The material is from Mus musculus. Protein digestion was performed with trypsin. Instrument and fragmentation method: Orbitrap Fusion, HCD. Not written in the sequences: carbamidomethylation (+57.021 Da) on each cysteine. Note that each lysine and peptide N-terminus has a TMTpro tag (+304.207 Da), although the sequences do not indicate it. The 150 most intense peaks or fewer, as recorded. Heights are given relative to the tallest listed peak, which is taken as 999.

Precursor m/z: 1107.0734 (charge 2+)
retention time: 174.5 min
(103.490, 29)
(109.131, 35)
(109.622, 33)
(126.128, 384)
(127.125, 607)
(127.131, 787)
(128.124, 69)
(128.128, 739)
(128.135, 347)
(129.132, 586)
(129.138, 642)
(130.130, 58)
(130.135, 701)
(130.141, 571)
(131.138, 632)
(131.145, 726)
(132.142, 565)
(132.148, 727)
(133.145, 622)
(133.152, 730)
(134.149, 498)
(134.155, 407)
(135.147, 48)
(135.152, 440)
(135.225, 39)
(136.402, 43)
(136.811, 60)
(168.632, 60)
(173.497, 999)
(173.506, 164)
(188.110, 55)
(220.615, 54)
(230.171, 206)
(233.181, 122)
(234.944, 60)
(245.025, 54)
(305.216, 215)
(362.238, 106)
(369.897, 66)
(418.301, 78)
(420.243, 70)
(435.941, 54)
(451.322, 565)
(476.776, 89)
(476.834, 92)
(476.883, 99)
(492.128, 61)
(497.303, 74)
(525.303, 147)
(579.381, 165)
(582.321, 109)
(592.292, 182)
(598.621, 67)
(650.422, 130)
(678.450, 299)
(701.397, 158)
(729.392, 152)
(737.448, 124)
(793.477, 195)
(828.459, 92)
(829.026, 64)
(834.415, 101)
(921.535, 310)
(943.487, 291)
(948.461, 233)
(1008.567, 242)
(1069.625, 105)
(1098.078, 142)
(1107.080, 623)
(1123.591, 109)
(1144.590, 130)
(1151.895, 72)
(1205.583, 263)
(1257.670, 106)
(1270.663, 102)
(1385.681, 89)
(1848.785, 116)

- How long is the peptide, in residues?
  The peptide is 15 residues long.

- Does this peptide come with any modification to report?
  Nope.

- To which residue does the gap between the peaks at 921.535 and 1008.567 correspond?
  Peak-to-peak difference 87.032; matches serine (S), residue mass 87.032.

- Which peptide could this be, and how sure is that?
  GYGFVDFDSPSSAQK
How sure: 99%

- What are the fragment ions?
  126.13 tag reporter, 127.13 tag reporter, 127.13 tag reporter, 128.12 tag reporter, 128.13 tag reporter, 128.14 tag reporter, 129.13 tag reporter, 129.14 tag reporter, 130.13 tag reporter, 130.14 tag reporter, 130.14 tag reporter, 131.14 tag reporter, 131.15 tag reporter, 132.14 tag reporter, 132.15 tag reporter, 133.15 tag reporter, 133.15 tag reporter, 134.15 tag reporter, 134.16 tag reporter, 135.15 tag reporter, 135.15 tag reporter, 305.22 cleaved tag, 362.24 b1, 451.32 y1, 497.30 a2, 525.30 b2, 579.38 y2, 582.32 b3, 650.42 y3, 701.40 a4, 729.39 b4, 737.45 y4, 828.46 b5, 921.54 y6, 943.49 b6, 1008.57 y7, 1098.08 precursor-H2O 2+, 1107.08 precursor 2+, 1123.59 y8, 1205.58 b8, 1270.66 y9, 1385.68 y10

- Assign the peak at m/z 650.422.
  The peak at m/z 650.422 is the ion y3, which here means the last 3 residues (AQK), charge 1+.